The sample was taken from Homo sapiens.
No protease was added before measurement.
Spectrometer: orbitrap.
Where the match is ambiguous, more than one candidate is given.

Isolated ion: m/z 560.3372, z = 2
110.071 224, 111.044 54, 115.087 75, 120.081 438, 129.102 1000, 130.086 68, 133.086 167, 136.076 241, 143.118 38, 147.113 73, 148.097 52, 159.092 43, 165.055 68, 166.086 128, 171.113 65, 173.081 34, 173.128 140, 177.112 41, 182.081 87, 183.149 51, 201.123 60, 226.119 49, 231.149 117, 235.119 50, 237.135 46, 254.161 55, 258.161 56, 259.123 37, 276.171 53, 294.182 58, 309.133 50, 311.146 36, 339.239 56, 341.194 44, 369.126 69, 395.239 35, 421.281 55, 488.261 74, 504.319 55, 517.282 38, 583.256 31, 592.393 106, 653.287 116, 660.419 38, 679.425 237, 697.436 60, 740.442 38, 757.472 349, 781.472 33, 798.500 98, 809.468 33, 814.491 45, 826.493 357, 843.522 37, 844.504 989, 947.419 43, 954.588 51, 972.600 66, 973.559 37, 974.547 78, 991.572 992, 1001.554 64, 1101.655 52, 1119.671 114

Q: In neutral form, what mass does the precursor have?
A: First m/z − 1.00728, then × 2: 1118.660 Da.

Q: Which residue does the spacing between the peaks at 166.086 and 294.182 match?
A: Measured gap 128.096 versus residue mass 128.095: a match to lysine (K).

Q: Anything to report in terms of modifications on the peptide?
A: Negative.

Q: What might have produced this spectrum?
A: KFSPRPLKF
Est. probability: 99%

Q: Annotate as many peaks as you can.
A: 120.08: imm. F; 166.09: y1; 254.16: int PR; 258.16: b2-H2O; 276.17: b2; 294.18: y2; 339.24: int PLK; 341.19: int SPR; 488.26: int FSPR; 504.32: y4; 592.39: int PRPLK; 660.42: y5; 740.44: y6-NH3; 757.47: y6; 798.50: a7; 809.47: b7-NH3; 826.49: b7; 844.50: y7; 954.59: b8; 973.56: y8-H2O; 974.55: y8-NH3; 991.57: y8; 1119.67: precursor

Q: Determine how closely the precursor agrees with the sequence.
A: The deviation from the calculated m/z of 560.3373 is -0.2 ppm.

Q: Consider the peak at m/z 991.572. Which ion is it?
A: The peak at m/z 991.572 comes from y8, that is, the last 8 residues (FSPRPLKF), charge 1+.

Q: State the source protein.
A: Bromodomain and WD repeat-containing protein 1 (BRWD1, Q9NSI6), residues 309 to 317.